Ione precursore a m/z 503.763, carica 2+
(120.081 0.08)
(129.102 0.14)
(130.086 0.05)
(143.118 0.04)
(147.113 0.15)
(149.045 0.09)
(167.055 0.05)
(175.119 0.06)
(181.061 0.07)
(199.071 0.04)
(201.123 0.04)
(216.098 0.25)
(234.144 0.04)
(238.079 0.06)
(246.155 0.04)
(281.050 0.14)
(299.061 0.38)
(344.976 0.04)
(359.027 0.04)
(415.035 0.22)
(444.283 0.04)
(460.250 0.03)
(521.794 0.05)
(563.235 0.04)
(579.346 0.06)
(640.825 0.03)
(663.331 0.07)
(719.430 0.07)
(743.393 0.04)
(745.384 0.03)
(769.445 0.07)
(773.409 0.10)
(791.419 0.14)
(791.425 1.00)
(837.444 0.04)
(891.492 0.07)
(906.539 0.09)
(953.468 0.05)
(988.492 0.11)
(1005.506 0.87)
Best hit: SQPDLPISK with a sodium ion in place of a proton (+21.982 Da); the site is not settled (confidence 90%)
Precursor neutral mass: 1005.511 Da
Fragment assignments: 791.425 (y7), 216.098 (b2), 147.113 (y1), 129.102 (y1-H2O), 773.409 (y7-H2O), 130.086 (y1-NH3), 444.283 (y4), 234.144 (y2), 199.071 (b2-NH3), 460.250 (y8++)

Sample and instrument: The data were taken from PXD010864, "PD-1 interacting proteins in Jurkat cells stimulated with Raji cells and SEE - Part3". Sample origin: Homo sapiens. Experimental condition: strain: Jurkat T cells with Raji B cells; material: cell lysate; extract: Strep-Tactin affinity purification of PD-1 complexes. The protease here was trypsin. Note that the instrument was Orbitrap Fusion Lumos. Fragment m/z values are singly charged equivalents where a charge could be assigned, and as recorded otherwise.